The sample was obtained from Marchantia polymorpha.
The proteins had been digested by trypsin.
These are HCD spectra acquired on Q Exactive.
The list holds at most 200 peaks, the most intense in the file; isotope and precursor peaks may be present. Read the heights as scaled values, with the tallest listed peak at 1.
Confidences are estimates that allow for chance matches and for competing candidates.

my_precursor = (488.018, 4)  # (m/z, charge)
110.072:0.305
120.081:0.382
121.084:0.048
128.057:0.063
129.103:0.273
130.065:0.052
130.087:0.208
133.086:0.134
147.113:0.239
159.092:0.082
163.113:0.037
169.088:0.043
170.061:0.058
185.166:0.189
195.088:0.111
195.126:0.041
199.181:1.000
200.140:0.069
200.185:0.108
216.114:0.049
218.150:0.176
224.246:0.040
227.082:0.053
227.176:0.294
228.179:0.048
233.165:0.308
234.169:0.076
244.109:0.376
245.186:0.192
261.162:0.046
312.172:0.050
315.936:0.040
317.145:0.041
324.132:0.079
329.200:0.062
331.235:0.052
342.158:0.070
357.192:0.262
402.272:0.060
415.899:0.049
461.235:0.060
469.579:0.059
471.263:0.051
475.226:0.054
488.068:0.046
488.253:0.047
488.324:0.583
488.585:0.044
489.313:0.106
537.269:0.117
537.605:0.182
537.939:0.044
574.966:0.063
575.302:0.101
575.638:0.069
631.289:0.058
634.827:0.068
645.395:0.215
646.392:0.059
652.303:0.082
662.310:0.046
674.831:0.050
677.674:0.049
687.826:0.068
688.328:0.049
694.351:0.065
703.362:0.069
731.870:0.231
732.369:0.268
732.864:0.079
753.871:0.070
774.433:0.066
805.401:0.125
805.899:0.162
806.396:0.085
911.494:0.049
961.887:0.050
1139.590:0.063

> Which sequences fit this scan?
LLLFGHEIDHEGVSALAK (near certain)

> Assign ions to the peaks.
199.181: a2, 120.081: imm. F, 233.165: internal LF-28, 110.072: imm. H, 227.176: b2, 129.103: y1-18, 732.369: y14(2+)+i, 147.113: y1, 731.870: y14(2+), 645.395: y7, 130.087: y1-17, 537.605: y15(3+)+i, 218.150: y2, 805.899: y15(2+)+i, 805.401: y15(2+), 537.269: y15(3+), 195.088: internal GH, 200.185: a2+i, 575.302: y16(3+)+i, 806.396: y15(2+)+2i, 324.132: internal GHE, 234.169: internal LF-28+i, 342.158: internal FGH, 200.140: y2-18, 575.638: y16(3+)+2i, 703.362: y13(2+), 634.827: y12(2+), 774.433: y8, 694.351: y13-18(2+), 574.966: y16(3+), 402.272: y4, 646.392: y7+i, 331.235: y3, 911.494: y9, 121.084: imm. F+i, 228.179: b2+i, 261.162: internal LF, 537.939: y15(3+)+2i

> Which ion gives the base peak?
m/z: 199.181 | Ion: a2 | Description: the first 2 residues (LL), charge 1+, minus CO

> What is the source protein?
Uncharacterized protein (AXG93_673s1190, A0A176WKU7), residues 449 to 466.